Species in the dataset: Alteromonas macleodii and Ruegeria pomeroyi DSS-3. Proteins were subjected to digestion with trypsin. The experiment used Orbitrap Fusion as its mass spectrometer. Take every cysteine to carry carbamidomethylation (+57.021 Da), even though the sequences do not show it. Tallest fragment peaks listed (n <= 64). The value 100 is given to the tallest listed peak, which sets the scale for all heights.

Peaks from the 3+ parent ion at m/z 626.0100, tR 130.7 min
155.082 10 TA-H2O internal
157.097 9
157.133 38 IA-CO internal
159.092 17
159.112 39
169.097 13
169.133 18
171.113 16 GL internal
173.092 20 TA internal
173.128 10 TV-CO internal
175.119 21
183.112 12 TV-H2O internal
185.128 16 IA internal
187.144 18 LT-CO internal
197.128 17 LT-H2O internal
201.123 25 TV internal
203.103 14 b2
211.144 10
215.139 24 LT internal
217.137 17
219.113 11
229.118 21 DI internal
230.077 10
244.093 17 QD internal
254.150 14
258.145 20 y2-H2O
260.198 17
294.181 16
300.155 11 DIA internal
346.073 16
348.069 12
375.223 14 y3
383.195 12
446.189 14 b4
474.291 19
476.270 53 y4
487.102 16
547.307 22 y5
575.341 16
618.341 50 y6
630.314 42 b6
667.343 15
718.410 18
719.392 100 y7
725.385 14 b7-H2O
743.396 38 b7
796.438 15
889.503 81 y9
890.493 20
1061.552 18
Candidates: {"TTQDIAILMGLTAATVEK": "99%"}
Mods: none
Chemical formula: C81H142N20O28S
Monoisotopic mass: 1875.0023 Da
Bond coverage: 10 of 17
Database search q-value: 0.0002
Protein: Autoinducer-binding transcriptional regulator, LuxR family (SPO1974, Q5LRZ6)
Observed mass: 1875.008 Da